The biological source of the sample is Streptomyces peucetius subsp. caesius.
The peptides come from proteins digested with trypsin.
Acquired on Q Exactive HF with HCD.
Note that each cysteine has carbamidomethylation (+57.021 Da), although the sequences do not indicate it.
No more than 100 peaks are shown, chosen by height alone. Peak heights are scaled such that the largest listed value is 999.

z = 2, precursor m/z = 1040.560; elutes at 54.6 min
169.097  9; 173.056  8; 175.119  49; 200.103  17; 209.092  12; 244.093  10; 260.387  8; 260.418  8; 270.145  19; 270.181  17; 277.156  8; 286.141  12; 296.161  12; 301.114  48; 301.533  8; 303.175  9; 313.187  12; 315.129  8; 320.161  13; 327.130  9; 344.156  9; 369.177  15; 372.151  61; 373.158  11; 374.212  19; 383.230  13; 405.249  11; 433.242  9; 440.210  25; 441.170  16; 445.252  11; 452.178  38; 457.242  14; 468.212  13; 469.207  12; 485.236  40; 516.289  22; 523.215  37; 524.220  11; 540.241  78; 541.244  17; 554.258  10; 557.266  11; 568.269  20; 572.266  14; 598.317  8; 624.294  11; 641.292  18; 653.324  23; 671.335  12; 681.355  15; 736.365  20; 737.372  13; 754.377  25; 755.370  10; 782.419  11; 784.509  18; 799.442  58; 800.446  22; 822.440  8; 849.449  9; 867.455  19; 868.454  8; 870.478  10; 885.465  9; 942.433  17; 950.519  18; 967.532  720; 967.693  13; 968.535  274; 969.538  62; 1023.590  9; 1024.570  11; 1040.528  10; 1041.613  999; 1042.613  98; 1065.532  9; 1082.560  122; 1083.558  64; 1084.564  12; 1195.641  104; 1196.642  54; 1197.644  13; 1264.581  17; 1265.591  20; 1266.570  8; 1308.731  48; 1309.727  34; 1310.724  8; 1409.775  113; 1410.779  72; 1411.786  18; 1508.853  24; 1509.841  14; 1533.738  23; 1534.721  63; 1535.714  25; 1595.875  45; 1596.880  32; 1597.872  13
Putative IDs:
1. GDQALSVTLLDPAPSVAAAQR	99%
Modified residues: none | Calculated mass: 2079.0960 Da | Cleavages seen: 17 of 20 | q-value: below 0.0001 | Residues the ladder does not order: G1-D2, P14-V16
Peak identities:
* 967.53 = y10
* 968.54 = y10 isotope
* 1082.56 = y11
* 1409.78 = y14
* 1195.64 = y12
* 1410.78 = y14 isotope
* 1083.56 = y11 isotope
* 969.54 = y10 2nd isotope
* 372.15 = b4
* 799.44 = y8
* 1196.64 = y12 isotope
* 175.12 = y1
* 301.11 = b3
* 1308.73 = y13
* 1595.88 = y16
* 485.24 = b5
* 1309.73 = y13 isotope
* 1596.88 = y16 isotope
* 754.38 = b8-H2O
* 1508.85 = y15
* 653.32 = b7-H2O
* 800.45 = y8 isotope
* 516.29 = y5
* 374.21 = y3
* 867.46 = b9-H2O
* 1411.79 = y14 2nd isotope
* 200.10 = int(QA)
* 572.27 = b6
* 457.24 = a5
* 1197.64 = y12 2nd isotope
* 1597.87 = y16 2nd isotope
* 468.21 = b5-NH3
* 1084.56 = y11 2nd isotope
* 671.34 = b7
* 313.19 = int(QAL)
* 373.16 = b4 isotope
* 445.25 = y4
* 782.42 = y8-NH3
* 244.09 = int(DQ)
* 870.48 = y9
* 554.26 = b6-H2O
* 344.16 = a4
* 303.18 = y2
* 885.47 = b9
* 169.10 = int(PA)
* 1065.53 = y11-NH3
* 315.13 = int(DQA)
* 868.45 = b9-H2O isotope
* 1310.72 = y13 2nd isotope
* 173.06 = b2